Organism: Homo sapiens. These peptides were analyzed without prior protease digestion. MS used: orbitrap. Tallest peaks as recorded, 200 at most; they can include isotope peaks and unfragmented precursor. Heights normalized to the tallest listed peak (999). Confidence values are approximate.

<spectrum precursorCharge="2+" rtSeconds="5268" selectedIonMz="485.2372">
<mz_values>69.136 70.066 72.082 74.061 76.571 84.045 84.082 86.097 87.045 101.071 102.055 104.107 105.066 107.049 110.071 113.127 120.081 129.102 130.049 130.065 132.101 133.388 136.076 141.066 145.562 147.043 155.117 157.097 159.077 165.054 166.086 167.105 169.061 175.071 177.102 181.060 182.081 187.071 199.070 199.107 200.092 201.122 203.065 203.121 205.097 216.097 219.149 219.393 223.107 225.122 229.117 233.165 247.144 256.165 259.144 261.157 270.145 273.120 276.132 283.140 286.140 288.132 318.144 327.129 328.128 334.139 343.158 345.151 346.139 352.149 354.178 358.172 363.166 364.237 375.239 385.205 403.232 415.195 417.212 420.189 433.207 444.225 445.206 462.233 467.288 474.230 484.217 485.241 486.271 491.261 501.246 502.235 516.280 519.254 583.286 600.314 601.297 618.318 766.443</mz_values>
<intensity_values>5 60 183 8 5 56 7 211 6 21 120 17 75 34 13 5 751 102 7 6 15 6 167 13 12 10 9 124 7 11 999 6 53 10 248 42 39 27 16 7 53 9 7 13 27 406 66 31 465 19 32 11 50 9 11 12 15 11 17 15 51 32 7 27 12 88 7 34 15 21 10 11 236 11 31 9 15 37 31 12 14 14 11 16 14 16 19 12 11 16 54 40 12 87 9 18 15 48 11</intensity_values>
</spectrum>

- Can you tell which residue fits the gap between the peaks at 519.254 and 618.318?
  The peaks are 99.064 apart, matching valine (V) with residue mass 99.068.

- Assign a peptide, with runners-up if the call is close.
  {"SQFVGVEGF": 0.99}

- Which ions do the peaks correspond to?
  72.082: imm. V, 84.045: imm. E-H2O, 101.071: imm. Q, 102.055: imm. E, 120.081: imm. F, 129.102: VG-CO internal, 157.097: VG internal, 159.077: EG-CO internal, 166.086: y1, 169.061: EG-H2O internal, 187.071: EG internal, 199.070: b2-NH3, 201.122: VE-CO internal, 205.097: y2-H2O, 216.097: b2, 219.149: FV-CO internal, 223.107: y2, 229.117: VE internal, 247.144: FV internal, 256.165: VGV internal, 276.132: QF internal, 286.140: GVE internal, 334.139: y3-H2O, 343.158: GVEG internal, 345.151: b3-H2O, 346.139: b3-NH3, 352.149: y3, 363.166: b3, 385.205: VGVE internal, 403.232: FVGV internal, 433.207: y4-H2O, 444.225: b4-H2O, 445.206: b4-NH3, 462.233: b4, 491.261: a5, 501.246: b5-H2O, 519.254: b5, 600.314: b6-H2O, 601.297: b6-NH3, 618.318: b6

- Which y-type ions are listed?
  y1, y2 and y3.